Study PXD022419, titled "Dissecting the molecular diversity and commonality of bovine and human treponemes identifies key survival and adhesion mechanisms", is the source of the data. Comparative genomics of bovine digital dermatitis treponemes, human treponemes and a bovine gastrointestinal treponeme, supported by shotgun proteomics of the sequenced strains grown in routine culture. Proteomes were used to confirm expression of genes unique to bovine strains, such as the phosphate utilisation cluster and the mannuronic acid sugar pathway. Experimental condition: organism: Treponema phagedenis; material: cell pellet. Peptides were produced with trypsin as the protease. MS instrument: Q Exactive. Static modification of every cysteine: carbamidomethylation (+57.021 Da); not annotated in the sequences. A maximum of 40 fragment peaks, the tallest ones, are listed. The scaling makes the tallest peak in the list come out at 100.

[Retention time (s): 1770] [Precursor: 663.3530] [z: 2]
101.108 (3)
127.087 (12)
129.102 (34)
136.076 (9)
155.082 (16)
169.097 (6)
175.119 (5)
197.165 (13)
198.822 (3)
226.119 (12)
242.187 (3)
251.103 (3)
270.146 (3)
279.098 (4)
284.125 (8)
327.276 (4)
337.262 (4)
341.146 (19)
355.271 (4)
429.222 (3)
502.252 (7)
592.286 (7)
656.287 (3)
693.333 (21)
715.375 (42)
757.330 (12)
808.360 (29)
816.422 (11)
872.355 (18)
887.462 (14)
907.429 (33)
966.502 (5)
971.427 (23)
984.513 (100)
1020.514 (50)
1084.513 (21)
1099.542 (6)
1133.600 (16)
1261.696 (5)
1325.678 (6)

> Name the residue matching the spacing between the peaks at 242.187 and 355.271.
The difference is 113.084, which corresponds to leucine or isoleucine (L/I), residue mass 113.084.

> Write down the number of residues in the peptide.
A total of 12 residues.

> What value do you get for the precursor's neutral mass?
Taking the proton mass 1.00728 off the m/z and then multiplying by 2 gives 1324.691 Da.

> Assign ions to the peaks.
101.108,a1+
136.076,imm. Y
175.119,y1+
242.187,b2+
327.276,a3+
337.262,b3-H2O+
355.271,b3+
429.222,y5-CH4SO+
592.286,y6-CH4SO+
656.287,y6+
693.333,y7-CH4SO+
757.330,y7+
808.360,y8-CH4SO+
872.355,y8+
907.429,y9-CH4SO+
971.427,y9+
1020.514,y10-CH4SO+
1084.513,y10+
1133.600,y11-CH4SO+

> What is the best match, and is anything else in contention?
KIIVDTYGGM[Oxidation]GR, probable, 90%
Probably co-isolated: GPADPATPSNIER/2 at m/z 662.83, with b2+ 155.082, b3+ 226.119, b4+ 341.146, y6+ 715.375, y7+ 816.422, y8+ 887.462, y9+ 984.513, y10+ 1099.542